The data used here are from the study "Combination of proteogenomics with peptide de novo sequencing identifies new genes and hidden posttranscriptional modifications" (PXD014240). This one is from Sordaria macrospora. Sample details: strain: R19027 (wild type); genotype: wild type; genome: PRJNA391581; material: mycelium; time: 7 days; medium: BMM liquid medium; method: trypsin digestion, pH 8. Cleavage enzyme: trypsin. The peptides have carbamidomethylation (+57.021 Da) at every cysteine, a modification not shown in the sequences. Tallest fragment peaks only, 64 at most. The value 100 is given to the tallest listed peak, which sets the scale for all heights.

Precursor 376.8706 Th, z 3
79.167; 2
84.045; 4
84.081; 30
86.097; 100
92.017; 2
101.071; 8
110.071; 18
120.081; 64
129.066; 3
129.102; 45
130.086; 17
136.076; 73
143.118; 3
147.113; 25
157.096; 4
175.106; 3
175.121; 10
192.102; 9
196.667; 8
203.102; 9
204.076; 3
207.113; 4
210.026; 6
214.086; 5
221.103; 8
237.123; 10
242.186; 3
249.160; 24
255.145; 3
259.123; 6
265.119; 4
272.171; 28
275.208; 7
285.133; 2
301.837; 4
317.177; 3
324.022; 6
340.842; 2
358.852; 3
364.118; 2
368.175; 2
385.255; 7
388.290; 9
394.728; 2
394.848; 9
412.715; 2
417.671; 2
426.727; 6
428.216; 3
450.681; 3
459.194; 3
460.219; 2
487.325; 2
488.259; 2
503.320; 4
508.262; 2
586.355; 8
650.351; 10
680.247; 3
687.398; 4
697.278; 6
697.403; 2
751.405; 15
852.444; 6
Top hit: LYTTM(ox)DLKK, very high, 99%
Precursor mass error: +0.3 ppm
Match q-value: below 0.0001
Source protein: Eukaryotic translation initiation factor 3 subunit L (SMACR_00095, A0A8S8ZTP2)
Protein positions: 389-397
Measured neutral mass: 1127.590 Da
Order not shown by the fragments: none
Matched peaks:
84.081: imm. K-NH3
86.097: imm. L/I
129.102: y1-H2O
130.086: y1-NH3
136.076: imm. Y
147.113: y1
175.106: int. TT-CO
203.102: int. TT
237.123: int. YT-CO
242.186: int. LK
249.160: a2
265.119: int. YT
275.208: y2
364.118: int. TM(ox)D
388.290: y3
394.728: y7-CH4SO^2
426.727: y7^2
503.320: y4
508.262: y8^2
586.355: y5-CH4SO
650.351: y5
751.405: y6
852.444: y7